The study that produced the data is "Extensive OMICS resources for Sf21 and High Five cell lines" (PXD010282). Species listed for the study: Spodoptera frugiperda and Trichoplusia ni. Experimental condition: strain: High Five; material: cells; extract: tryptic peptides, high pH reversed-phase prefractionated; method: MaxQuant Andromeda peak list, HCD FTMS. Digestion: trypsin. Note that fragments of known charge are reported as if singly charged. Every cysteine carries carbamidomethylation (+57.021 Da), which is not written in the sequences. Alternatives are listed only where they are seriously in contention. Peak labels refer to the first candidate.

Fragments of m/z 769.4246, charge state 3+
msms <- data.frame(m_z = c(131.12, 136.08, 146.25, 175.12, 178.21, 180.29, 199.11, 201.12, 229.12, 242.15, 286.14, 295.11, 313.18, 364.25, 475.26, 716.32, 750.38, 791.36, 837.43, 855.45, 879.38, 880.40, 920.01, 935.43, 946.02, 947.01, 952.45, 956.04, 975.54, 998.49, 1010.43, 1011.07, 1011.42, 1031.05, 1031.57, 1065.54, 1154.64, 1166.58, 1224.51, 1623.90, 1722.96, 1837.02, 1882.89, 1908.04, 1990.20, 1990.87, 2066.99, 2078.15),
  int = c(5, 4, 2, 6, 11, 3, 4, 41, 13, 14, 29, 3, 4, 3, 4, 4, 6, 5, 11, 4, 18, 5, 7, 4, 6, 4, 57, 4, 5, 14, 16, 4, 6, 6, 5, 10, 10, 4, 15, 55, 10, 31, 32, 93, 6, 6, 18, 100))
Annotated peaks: 1154.64 (y10) | 1623.90 (y15) | 1722.96 (y16 +V) | 1837.02 (y17 +N) | 1908.04 (y18 +A) | 1011.07 (y19++ +L) | 2078.15 (y20 +G) | 229.12 (b2 +DL) | 286.14 (b3 +G) | 946.02 (y18-NH3++) | 1031.05 (y20-NH3++) | 201.12 (a2) | 242.15 (int GLA)
Best candidate: DLGLANVGIALDDRGRVPVNNK
Match confidence: 90%
Molecular formula: C98H168N32O32; Monoisotopic mass: 2305.2502 Da; Precursor mass error: +0.7 ppm; Protein's organism: Trichoplusia ni; Order taken from the database: D1-L2, G8-D12, D13-K22